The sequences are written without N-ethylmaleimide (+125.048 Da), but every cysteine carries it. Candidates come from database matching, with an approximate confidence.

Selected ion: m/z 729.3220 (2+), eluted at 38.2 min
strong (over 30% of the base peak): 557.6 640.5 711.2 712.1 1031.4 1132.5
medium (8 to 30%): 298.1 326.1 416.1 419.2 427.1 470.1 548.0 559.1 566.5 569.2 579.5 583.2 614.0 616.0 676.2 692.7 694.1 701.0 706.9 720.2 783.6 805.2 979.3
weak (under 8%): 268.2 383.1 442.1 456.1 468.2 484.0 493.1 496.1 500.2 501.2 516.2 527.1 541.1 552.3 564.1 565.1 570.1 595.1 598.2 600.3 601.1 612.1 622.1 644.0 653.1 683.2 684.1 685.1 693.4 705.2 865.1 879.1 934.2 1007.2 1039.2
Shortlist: {"PCTPEEQEPFR": "99%"}
Mods: only the fixed ones
Chemical formula: C63H92N16O22S
Explained intensity: 33%
Organism: Mus musculus
Neutral mass: 1456.629 Da
Residues whose order the peaks leave open: P1-C2, P4-E5, Q7-E8, P9-R11
Peaks accounted for:
y3+: 419.2
y5+: 676.2
y6+: 805.2
y8+: 1031.4
y8++: 516.2
y9+: 1132.5
b2+: 326.1
b3+: 427.1
b5+: 653.1
b8+: 1039.2
a2+: 298.1
a4+: 496.1
p-H2O++: 720.2

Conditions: The peptides result from digestion with trypsin. Spectra were recorded on Orbitrap Fusion Lumos using CID fragmentation. Fragment m/z values are accurate only to about 0.5.